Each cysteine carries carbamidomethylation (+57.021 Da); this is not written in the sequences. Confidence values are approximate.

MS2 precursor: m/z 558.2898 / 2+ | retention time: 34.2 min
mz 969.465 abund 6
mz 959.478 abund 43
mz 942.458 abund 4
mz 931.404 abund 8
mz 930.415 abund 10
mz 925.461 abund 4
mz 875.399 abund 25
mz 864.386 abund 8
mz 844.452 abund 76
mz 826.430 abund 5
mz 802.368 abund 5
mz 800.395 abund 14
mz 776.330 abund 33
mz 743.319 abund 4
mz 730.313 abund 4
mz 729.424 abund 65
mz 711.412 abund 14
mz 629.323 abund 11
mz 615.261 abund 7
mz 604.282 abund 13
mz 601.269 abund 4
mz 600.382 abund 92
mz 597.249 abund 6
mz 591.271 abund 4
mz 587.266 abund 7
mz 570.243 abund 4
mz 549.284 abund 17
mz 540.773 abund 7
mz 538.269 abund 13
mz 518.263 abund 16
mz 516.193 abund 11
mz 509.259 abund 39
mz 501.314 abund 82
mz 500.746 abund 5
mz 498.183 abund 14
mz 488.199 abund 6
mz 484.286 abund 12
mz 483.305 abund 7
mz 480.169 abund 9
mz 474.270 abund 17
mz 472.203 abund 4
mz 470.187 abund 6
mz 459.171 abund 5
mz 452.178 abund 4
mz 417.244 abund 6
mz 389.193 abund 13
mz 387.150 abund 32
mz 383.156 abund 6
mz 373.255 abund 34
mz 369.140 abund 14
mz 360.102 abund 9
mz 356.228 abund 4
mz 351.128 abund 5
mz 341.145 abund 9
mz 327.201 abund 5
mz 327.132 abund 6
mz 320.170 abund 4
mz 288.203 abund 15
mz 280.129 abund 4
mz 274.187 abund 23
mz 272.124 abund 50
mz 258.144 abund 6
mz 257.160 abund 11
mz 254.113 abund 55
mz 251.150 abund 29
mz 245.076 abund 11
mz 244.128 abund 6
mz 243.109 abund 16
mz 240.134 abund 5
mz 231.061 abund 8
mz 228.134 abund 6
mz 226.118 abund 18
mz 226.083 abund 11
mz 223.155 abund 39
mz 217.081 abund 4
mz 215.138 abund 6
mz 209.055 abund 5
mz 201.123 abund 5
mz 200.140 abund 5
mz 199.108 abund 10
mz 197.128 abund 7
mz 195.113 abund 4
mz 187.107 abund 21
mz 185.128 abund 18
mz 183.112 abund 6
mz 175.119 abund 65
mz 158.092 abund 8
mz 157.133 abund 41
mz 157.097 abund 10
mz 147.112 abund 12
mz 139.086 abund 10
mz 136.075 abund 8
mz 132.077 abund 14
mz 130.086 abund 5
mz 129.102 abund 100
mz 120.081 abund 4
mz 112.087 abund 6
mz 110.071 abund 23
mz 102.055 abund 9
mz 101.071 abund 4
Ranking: {"[+27.9949]-KDDEVQVVR": "90%"}
Modifications: formylation on the N-terminus
Chemical formula: C46H78N14O18
Calculated monoisotopic mass: 1114.5619 Da
Mass error: +2.9 ppm
Bond coverage: 8 of 8
Neutral mass: 1114.565 Da
Stretches of unproven order: none
Ion assignments: 175.119 y1; 274.187 y2; 373.255 y3; 501.314 y4; 600.382 y5; 729.424 y6; 844.452 y7; 959.478 y8; 157.097 b1; 272.124 b2; 387.150 b3; 516.193 b4; 615.261 b5; 743.319 b6; 158.092 y1-NH3; 257.160 y2-NH3; 356.228 y3-NH3; 483.305 y4-H2O; 484.286 y4-NH3; 711.412 y6-H2O; 942.458 y8-NH3; 254.113 b2-H2O; 369.140 b3-H2O; 498.183 b4-H2O; 597.249 b5-H2O; 129.102 a1; 244.128 a2; 488.199 a4; 587.266 a5; 549.284 p-H2O²⁺; 200.140 internal-VQ-CO; 217.081 internal-DE-CO; 228.134 internal-VQ; 231.061 internal-DD; 245.076 internal-DE; 327.201 internal-VQV; 360.102 internal-DDE; 459.171 internal-DDEV; 472.203 internal-DEVQ; 101.071 immonium Q; 102.055 immonium E; 112.087 immonium R-NH3

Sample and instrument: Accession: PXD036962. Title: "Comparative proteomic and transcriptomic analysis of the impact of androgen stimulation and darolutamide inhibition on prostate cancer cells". The sample material stems from Homo sapiens. Recorded for this sample: strain: VCaP; material: prostate cancer cell line. Proteolysis: trypsin. Run on Q Exactive Plus, fragmented with HCD.